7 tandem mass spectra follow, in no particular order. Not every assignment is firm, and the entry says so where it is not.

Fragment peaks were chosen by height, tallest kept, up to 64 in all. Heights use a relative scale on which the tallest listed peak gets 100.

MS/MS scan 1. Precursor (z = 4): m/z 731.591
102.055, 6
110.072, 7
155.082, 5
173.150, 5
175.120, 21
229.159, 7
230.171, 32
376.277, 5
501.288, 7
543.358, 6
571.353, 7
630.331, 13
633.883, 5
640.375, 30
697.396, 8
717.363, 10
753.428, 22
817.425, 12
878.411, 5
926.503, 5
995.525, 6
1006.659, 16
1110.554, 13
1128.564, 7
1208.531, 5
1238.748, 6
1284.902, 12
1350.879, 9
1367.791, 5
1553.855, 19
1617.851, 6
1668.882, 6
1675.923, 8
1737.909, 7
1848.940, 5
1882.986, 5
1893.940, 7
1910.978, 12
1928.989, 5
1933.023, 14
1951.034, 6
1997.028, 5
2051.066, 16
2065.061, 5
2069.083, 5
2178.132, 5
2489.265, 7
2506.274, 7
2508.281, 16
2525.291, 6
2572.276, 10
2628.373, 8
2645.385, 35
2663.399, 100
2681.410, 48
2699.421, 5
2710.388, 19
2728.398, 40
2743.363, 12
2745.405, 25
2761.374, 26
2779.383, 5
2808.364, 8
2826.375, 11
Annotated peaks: 175.120 [y(1) +R], 817.425 [y(7)], 1617.851 [y(12)], 229.159 [b(2)++ +(+229.16)-AR], 571.353 [b(3) +N], 753.428 [y(7)-CH4SO], 1238.748 [y(9)-CH4SO], 1367.791 [y(10)-CH4SO], 1553.855 [y(12)-CH4SO], 1668.882 [y(13)-CH4SO], 640.375 [b(4)-H3PO4], 697.396 [b(5)-H3PO4], 878.411 [b(6)-H2O], 926.503 [b(7)-H3PO4], 1208.531 [b(9)-H3PO4], 543.358 [a(3)], 102.055 [imm E], 230.171 [tag ion]
Peptide call: (+229.16)-ARNS(+79.97)GTQS(+79.97)DGEEK(+229.16)QPGLVM(+15.99)ER - 0.75; else (+229.16)-ARNS(+79.97)GT(+79.97)QSDGEEK(+229.16)QPGLVM(+15.99)ER - 0.10
Too few site-determining ions to place the modification firmly.

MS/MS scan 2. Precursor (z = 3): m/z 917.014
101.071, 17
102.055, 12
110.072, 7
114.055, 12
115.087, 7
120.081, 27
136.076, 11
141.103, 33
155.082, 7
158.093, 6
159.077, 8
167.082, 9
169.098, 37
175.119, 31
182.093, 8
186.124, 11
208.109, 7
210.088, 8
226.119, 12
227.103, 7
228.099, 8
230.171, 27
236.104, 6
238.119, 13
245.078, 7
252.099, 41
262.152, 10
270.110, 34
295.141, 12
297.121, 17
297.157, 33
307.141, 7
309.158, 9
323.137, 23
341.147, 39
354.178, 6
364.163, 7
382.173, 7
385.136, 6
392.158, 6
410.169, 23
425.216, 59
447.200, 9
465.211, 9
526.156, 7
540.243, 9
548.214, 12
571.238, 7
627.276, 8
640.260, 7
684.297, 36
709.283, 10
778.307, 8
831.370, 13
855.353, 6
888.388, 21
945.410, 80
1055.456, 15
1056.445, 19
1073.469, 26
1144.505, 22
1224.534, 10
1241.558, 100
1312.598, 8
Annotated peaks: 175.119 [y(1) +R], 262.152 [y(2) +S], 425.216 [y(3) +Y], 540.243 [y(4) +D], 627.276 [y(5) +S], 684.297 [y(6) +G], 831.370 [y(7) +F], 888.388 [y(8) +G], 945.410 [y(9) +G], 1073.469 [y(10) +Q], 1144.505 [y(11) +A], 1241.558 [y(12) +P], 1312.598 [y(13) +A], 114.055 [b(1) +(+42.01)-A], 526.156 [b(5)], 158.093 [y(1)-NH3], 1055.456 [y(10)-H2O], 1056.445 [y(10)-NH3], 1224.534 [y(12)-NH3], 270.110 [b(3)-H3PO4], 341.147 [b(4)-H3PO4], 141.103 [PA-CO internal], 159.077 [AS internal], 169.098 [PA internal], 226.119 [PAG internal], 245.078 [ED internal], 297.157 [PAQ internal], 354.178 [PAQG internal], 571.238 [PAGTED internal], 101.071 [imm Q], 102.055 [imm E], 120.081 [imm F], 136.076 [imm Y]
Peptide call: (+42.01)-ASS(+79.97)ASSS(+79.97)PAGTEDSAPAQGGFGSDYSR - 0.40; else (+42.01)-AS(+79.97)SASSS(+79.97)PAGTEDSAPAQGGFGSDYSR - 0.15; else (+42.01)-ASS(+79.97)ASS(+79.97)SPAGTEDSAPAQGGFGSDYSR - 0.05; else (+42.01)-ASSAS(+79.97)SS(+79.97)PAGTEDSAPAQGGFGSDYSR - 0.05
Too few site-determining ions to place the modification firmly.

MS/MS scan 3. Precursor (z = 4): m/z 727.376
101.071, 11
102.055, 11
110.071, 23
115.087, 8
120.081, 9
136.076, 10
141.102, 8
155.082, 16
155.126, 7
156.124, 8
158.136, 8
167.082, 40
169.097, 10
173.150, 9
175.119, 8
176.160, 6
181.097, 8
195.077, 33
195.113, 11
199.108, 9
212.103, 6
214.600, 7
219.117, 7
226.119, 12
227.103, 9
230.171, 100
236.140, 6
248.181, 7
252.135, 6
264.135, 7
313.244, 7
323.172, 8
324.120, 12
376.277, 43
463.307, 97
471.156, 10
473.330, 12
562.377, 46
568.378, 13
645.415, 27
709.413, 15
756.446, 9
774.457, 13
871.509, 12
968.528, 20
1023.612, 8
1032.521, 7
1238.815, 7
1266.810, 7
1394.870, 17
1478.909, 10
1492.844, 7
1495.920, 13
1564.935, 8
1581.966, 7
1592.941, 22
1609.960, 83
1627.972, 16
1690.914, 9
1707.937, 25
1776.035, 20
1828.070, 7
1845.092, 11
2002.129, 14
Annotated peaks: 376.277 [y(1) +K(+229.16)], 463.307 [y(2) +S], 562.377 [y(3) +V], 709.413 [y(4) +M(+15.99)], 1023.612 [b(4)], 1492.844 [b(8)], 1707.937 [b(10) +TN], 645.415 [y(4)-CH4SO], 774.457 [y(5)-CH4SO], 871.509 [y(6)-CH4SO], 568.378 [b(3)-H3PO4], 1266.810 [b(7)-H3PO4], 1394.870 [b(8)-H3PO4], 1495.920 [b(9)-H3PO4], 1609.960 [b(10)-H3PO4], 1690.914 [b(10)-NH3], 101.071 [imm Q], 102.055 [imm E], 120.081 [imm F], 230.171 [tag ion]
Peptide call: (+229.16)-RLS(+79.97)K(+229.16)PPFQTNPS(+79.97)PEM(+15.99)VSK(+229.16) - 0.98
Calculated monoisotopic mass: 2905.4783 Da
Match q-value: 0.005

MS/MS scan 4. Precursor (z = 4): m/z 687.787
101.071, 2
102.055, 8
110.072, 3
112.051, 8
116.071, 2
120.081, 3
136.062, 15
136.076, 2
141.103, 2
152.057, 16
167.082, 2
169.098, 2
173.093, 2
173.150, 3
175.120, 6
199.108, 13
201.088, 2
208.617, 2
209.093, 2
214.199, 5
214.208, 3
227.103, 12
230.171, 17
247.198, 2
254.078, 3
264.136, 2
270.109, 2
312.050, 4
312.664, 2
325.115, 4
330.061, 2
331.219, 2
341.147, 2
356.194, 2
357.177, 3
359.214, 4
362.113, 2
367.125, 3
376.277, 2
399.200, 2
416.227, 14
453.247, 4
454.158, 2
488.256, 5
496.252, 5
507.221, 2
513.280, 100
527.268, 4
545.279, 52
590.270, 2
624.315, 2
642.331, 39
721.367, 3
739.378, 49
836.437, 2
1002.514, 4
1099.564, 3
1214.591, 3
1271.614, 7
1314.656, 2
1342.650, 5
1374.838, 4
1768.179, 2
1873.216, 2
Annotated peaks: 175.120 [y(1) +R], 416.227 [y(4) +PSG], 208.617 [y(4)++], 513.280 [y(5) +P], 359.214 [b(1) +(+229.16)-E], 488.256 [b(2) +E], 545.279 [b(3) +G], 642.331 [b(4) +P], 739.378 [b(5) +P], 836.437 [b(6) +P], 399.200 [y(4)-NH3], 496.252 [y(5)-NH3], 527.268 [b(3)-H2O], 624.315 [b(4)-H2O], 721.367 [b(5)-H2O], 1002.514 [b(8)-H3PO4], 1099.564 [b(9)-H3PO4], 1214.591 [b(10)-H3PO4], 1271.614 [b(11)-H3PO4], 1342.650 [b(12)-H3PO4], 331.219 [a(1)], 173.093 [AE-CO internal], 199.108 [EP-CO internal], 201.088 [AE internal], 209.093 [EP-H2O internal], 227.103 [EP internal], 270.109 [PDG internal], 341.147 [PDGA internal], 362.113 [PPS(+79.97) internal], 102.055 [imm E], 230.171 [tag ion]
Peptide call: (+229.16)-EEGPPPPS(+79.97)PDGASS(+79.97)DAEPEPPSGR - 0.50; else (+229.16)-EEGPPPPS(+79.97)PDGAS(+79.97)SDAEPEPPSGR - 0.45
Too few site-determining ions to place the modification firmly.

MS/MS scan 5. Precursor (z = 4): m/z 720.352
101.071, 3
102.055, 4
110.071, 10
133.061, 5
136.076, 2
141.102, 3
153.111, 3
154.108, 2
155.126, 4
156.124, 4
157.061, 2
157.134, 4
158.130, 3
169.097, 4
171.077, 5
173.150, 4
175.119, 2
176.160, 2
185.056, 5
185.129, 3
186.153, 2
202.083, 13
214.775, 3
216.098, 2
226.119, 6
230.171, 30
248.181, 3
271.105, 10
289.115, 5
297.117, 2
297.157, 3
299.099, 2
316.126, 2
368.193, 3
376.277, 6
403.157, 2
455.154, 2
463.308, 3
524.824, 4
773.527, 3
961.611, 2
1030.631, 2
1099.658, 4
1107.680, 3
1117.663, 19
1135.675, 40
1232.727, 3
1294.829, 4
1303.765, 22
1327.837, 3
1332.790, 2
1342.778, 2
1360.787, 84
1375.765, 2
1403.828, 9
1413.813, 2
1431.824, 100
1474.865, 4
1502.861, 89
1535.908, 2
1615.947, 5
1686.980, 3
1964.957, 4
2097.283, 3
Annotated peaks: 133.061 [y(1) +N], 773.527 [b(3) +(+229.16)-K(+229.16)SV], 961.611 [b(5) +ST], 524.824 [b(6)++ +S], 1135.675 [b(7) +S], 1232.727 [b(8) +P], 1303.765 [b(9) +A], 1360.787 [b(10) +G], 1431.824 [b(11) +A], 1502.861 [b(12) +A], 1615.947 [b(13) +I], 1686.980 [b(14) +A], 202.083 [y(2)-H3PO4], 289.115 [y(3)-H3PO4], 1030.631 [b(6)-H2O], 1117.663 [b(7)-H2O], 1342.778 [b(10)-H2O], 1413.813 [b(11)-H2O], 1107.680 [a(7)], 1332.790 [a(10)], 1403.828 [a(11)], 1474.865 [a(12)], 141.102 [PA-CO internal], 157.134 [AI-CO internal], 169.097 [PA internal], 185.129 [AI internal], 216.098 [SGA internal], 226.119 [PAG internal], 297.157 [PAGA internal], 316.126 [SNN internal], 368.193 [PAGAA internal], 403.157 [SNNS internal], 230.171 [tag ion]
Peptide call: (+229.16)-K(+229.16)SVSTSSPAGAAIASTSGASNNSSS(+79.97)N - 0.65; else (+229.16)-K(+229.16)SVSTSSPAGAAIASTSGASNNSS(+79.97)SN - 0.10; else (+229.16)-K(+229.16)SVSTSSPAGAAIAS(+79.97)TSGASNNSSSN - 0.05; else (+229.16)-K(+229.16)SVSTSSPAGAAIASTSGAS(+79.97)NNSSSN - 0.05
Too few site-determining ions to place the modification firmly.

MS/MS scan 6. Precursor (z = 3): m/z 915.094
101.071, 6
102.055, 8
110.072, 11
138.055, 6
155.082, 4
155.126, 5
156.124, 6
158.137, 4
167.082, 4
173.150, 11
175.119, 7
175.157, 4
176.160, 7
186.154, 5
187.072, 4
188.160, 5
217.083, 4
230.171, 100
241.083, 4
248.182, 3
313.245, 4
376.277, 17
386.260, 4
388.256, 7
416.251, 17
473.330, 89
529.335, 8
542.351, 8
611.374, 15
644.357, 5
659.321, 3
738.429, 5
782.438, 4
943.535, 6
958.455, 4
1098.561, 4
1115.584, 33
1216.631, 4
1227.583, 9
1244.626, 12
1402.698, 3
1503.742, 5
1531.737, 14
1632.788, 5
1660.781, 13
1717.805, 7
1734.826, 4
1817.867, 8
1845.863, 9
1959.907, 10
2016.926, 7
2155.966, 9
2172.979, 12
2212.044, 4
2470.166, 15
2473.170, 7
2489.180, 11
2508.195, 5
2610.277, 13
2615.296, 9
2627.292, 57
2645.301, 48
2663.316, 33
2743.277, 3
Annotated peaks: 376.277 [y(1) +K(+229.16)], 473.330 [y(2) +P], 416.251 [b(1) +(+229.16)-W], 529.335 [b(2) +L], 943.535 [b(6)], 1115.584 [b(8) +GD], 1244.626 [b(9) +E], 1402.698 [b(11) +AS], 1531.737 [b(12) +E], 1660.781 [b(13) +E], 1717.805 [b(14) +G], 1845.863 [b(15) +Q], 1959.907 [b(16) +N], 2016.926 [b(17) +G], 542.351 [y(3)-H3PO4], 958.455 [y(17)-H3PO4++], 1098.561 [b(8)-NH3], 2172.979 [b(19)-H3PO4], 388.256 [a(1)], 1216.631 [a(9)], 1503.742 [a(12)], 1632.788 [a(13)], 1817.867 [a(15)], 2743.277 [precursor], 101.071 [imm Q], 102.055 [imm E], 230.171 [tag ion]
Peptide call: (+229.16)-WLNSGRGDEASEEGQNGSS(+79.97)PK(+229.16) - 0.95; else (+229.16)-WLNSGRGDEASEEGQNGS(+79.97)SPK(+229.16) - 0.05
Too few site-determining ions to place the modification firmly.
Calculated monoisotopic mass: 2742.2652 Da
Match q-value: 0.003

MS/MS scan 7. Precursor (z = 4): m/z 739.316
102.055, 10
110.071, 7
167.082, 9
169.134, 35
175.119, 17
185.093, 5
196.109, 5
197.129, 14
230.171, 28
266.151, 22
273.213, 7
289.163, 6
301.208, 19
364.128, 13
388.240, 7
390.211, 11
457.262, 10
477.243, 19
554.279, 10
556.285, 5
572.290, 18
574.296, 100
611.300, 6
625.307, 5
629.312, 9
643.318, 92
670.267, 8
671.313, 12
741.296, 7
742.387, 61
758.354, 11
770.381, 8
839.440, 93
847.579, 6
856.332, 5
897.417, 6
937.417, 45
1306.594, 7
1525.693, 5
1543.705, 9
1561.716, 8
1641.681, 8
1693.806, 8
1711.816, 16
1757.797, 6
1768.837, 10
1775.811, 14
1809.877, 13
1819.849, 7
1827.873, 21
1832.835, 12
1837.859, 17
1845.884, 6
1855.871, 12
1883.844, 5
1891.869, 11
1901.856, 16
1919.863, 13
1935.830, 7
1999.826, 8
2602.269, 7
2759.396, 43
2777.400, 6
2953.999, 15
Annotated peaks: 175.119 [y(1) +R], 289.163 [y(2) +N], 390.211 [y(3) +T], 477.243 [y(4) +S], 574.296 [y(5) +P], 741.296 [y(6) +S(+79.97)], 937.417 [y(8) +PV], 897.417 [y(17)++], 301.208 [b(1) +(+229.16)-A], 388.240 [b(2) +S], 670.267 [b(4) +S(+79.97)D], 856.332 [b(6) +GE], 556.285 [y(5)-H2O], 643.318 [y(6)-H3PO4], 742.387 [y(7)-H3PO4], 839.440 [y(8)-H3PO4], 457.262 [b(3)-H3PO4], 572.290 [b(4)-H3PO4], 629.312 [b(5)-H3PO4], 758.354 [b(6)-H3PO4], 1306.594 [b(11)-H3PO4], 1561.716 [b(14)-H3PO4], 1641.681 [b(14)-H2O], 1775.811 [b(16)-H3PO4], 1832.835 [b(17)-H3PO4], 1919.863 [b(18)-H3PO4], 1999.826 [b(18)-H2O], 273.213 [a(1)], 167.082 [SP-H2O internal], 169.134 [PV-CO internal], 185.093 [SP internal], 197.129 [PV internal], 364.128 [PVS(+79.97) internal], 102.055 [imm E], 230.171 [tag ion]
Peptide call: (+229.16)-ASS(+79.97)DGEGTM(+15.99)SRPASVDGSPVS(+79.97)PSTNR - 0.98
Calculated monoisotopic mass: 2953.2365 Da
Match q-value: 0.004

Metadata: Origin (species): Homo sapiens. Protease for the digest: trypsin. The experiment used Q Exactive HF-X as its mass spectrometer. Note that fragments of known charge are reported as if singly charged.